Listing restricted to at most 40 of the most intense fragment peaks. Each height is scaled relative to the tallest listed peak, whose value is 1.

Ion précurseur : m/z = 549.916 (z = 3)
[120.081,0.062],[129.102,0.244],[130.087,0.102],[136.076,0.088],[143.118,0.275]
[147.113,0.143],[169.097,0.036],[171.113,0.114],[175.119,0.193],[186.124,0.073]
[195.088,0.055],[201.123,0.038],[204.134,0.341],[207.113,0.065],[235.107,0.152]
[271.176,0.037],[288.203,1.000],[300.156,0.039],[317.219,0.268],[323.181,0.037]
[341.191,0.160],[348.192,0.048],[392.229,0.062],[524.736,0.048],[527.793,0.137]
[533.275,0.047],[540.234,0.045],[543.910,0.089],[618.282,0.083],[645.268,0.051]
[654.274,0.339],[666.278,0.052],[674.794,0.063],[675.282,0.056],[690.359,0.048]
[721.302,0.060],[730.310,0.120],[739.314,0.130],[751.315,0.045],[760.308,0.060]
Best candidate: AVEVQGPSLESGDHGK plus a calcium ion in place of two protons (+37.947 Da), site not determined
Match confidence: 0.40
Also possible: anything else (prob. 0.60)
Fragment ions:
y1-H2O: 129.102
y1-NH3: 130.087
a2: 143.118
y1: 147.113
b2: 171.113
y2-H2O: 186.124
y2: 204.134
b3: 300.156
y3-H2O: 323.181
y3: 341.191
prec-H2O^3+: 543.910
y13-NH3^2+: 666.278
y13^2+: 674.794
y14-H2O^2+: 730.310
y14^2+: 739.314
b15^2+: 751.315

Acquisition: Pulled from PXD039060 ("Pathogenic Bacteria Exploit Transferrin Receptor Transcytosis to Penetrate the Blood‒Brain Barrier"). Species sampled: Homo sapiens. The sample: strain: HBMEC (human brain microvascular endothelial cells). Digestion of the proteins employed trypsin. Instrument and fragmentation method: Q Exactive HF, HCD.